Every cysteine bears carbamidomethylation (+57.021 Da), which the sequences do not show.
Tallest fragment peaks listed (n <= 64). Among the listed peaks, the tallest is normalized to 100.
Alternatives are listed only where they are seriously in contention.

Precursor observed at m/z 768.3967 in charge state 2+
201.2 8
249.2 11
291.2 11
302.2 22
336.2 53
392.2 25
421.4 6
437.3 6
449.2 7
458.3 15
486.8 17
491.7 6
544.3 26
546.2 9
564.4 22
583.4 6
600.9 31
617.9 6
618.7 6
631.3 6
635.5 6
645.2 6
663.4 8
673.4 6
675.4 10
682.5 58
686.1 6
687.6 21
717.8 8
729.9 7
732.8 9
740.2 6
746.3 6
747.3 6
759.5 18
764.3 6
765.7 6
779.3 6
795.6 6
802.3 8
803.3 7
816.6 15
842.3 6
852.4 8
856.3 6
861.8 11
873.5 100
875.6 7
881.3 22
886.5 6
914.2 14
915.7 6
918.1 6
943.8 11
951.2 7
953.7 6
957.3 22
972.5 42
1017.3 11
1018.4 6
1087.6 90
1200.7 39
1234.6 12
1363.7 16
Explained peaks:
302.2	y2
336.2	b3
421.4	a4
437.3	y7^2
449.2	b4
458.3	y3
486.8	y8^2
544.3	y9^2
546.2	b5-18
564.4	b5
600.9	y10^2
663.4	b6
682.5	y11^2
687.6	y5
759.5	precursor-18^2
816.6	y6
873.5	y7
972.5	y8
1087.6	y9
1200.7	y10
1234.6	b11
1363.7	y11
Candidate sequences:
* TAYLDVGETKRPW (99%)
Calculated monoisotopic mass: 1534.7780 Da; Error: +0.6 ppm; Cleavages seen: 9 of 12; From protein: NADH dehydrogenase [ubiquinone] 1 beta subcomplex subunit 6 (ndub-6, Q23597); Protein positions: 198-210; Protein's organism: Caenorhabditis elegans; Neutral mass: 1534.779 Da

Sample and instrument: The sample is from Caenorhabditis elegans. Sample details: strain: N2; genotype: wild type; material: whole worms; time: young adult; extract: amyloid enrichment (water-recovered, NaCl-precipitated insoluble fraction). Enzyme used for proteolysis: trypsin. Fragment spectra were generated by HCD and measured on Orbitrap Fusion Lumos. MS2 resolution: low (0.5 m/z tolerance).